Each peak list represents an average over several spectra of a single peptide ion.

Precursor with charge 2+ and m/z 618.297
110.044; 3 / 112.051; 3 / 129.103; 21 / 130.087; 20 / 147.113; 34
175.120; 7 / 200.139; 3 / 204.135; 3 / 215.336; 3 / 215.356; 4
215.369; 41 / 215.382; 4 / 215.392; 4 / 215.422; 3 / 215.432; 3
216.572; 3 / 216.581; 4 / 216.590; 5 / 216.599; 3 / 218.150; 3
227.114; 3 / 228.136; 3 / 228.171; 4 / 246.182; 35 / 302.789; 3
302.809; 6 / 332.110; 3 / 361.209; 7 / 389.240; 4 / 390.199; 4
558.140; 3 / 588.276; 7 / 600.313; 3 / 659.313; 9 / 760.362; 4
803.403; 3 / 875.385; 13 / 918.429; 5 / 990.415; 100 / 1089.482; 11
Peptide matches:
1. SRNTEATDDVK, 99%
PTMs: none; Chemical formula: C48H82N16O22; Calculated mass: 1234.5790 Da; Bond coverage: 6 of 10; From protein: Iron-sulfur cluster assembly protein SufB (sufB, P77522); Position in protein: 2-12; Residues whose order the peaks leave open: S1-E5
Identified fragments:
110.044; 3 <?> / 112.051; 3 <?> / 129.103; 21 <y1-H2O> / 130.087; 20 <y1-NH3> / 147.113; 34 <y1>
175.120; 7 <?> / 200.139; 3 <?> / 204.135; 3 <?> / 215.336; 3 <?> / 215.356; 4 <?>
215.369; 41 <?> / 215.382; 4 <?> / 215.392; 4 <?> / 215.422; 3 <?> / 215.432; 3 <?>
216.572; 3 <?> / 216.581; 4 <?> / 216.590; 5 <?> / 216.599; 3 <?> / 218.150; 3 <?>
227.114; 3 <b2-NH3> / 228.136; 3 <?> / 228.171; 4 <y2-H2O> / 246.182; 35 <y2> / 302.789; 3 <?>
302.809; 6 <?> / 332.110; 3 <internal TDD> / 361.209; 7 <y3> / 389.240; 4 <?> / 390.199; 4 <?>
558.140; 3 <?> / 588.276; 7 <b5> / 600.313; 3 <?> / 659.313; 9 <b6> / 760.362; 4 <b7>
803.403; 3 <?> / 875.385; 13 <b8> / 918.429; 5 <?> / 990.415; 100 <b9> / 1089.482; 11 <b10>

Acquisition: Sample source (organism): Escherichia coli. Fragmentation method: HCD.